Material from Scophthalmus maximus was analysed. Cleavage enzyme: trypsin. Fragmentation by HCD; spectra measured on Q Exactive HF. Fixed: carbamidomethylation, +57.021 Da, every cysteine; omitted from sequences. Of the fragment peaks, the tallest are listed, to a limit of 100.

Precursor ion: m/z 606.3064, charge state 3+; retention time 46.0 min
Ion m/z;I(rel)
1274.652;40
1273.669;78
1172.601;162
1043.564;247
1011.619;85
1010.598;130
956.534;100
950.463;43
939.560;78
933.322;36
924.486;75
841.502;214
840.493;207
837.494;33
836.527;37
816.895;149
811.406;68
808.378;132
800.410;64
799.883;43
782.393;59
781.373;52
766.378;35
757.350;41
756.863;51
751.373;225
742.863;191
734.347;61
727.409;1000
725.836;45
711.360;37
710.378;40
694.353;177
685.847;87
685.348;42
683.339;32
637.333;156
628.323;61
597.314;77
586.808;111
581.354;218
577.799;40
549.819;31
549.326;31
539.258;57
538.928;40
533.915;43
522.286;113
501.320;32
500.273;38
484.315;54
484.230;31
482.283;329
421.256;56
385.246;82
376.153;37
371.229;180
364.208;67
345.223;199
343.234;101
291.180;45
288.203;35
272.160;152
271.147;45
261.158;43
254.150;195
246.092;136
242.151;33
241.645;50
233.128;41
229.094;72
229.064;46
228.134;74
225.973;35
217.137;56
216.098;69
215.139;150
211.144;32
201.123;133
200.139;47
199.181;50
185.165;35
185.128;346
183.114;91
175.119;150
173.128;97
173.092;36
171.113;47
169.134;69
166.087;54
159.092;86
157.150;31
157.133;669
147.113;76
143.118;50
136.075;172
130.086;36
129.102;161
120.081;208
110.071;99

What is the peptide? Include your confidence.
#1 ALMNNTESDLFVHGLR (confidence 0.99)

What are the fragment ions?
m/z 110.071: immonium H
m/z 120.081: immonium F
m/z 143.118: internal GL-CO
m/z 157.133: a2
m/z 171.113: internal GL
m/z 175.119: y1
m/z 185.128: b2
m/z 216.098: internal NT
m/z 229.094: internal NN
m/z 241.645: y4 2+
m/z 246.092: internal MN
m/z 261.158: internal LF
m/z 288.203: y2
m/z 291.180: y5 2+
m/z 345.223: y3
m/z 421.256: y7 2+
m/z 482.283: y4
m/z 522.286: y9 2+
m/z 577.799: y10-H2O 2+
m/z 581.354: y5
m/z 586.808: y10 2+
m/z 628.323: y11-H2O 2+
m/z 637.333: y11 2+
m/z 685.348: y12-H2O 2+
m/z 694.353: y12 2+
m/z 742.863: y13-NH3 2+
m/z 751.373: y13 2+
m/z 808.378: y14-NH3 2+
m/z 816.895: y14 2+
m/z 841.502: y7
m/z 956.534: y8
m/z 1043.564: y9
m/z 1172.601: y10
Likely interfering peptide: VTAVIPEVNIR (2+), giving b2 201.123, b3 272.160, b4 371.229, b5 484.315, y6 727.409, y7 840.493, y8 939.560, y9 1010.598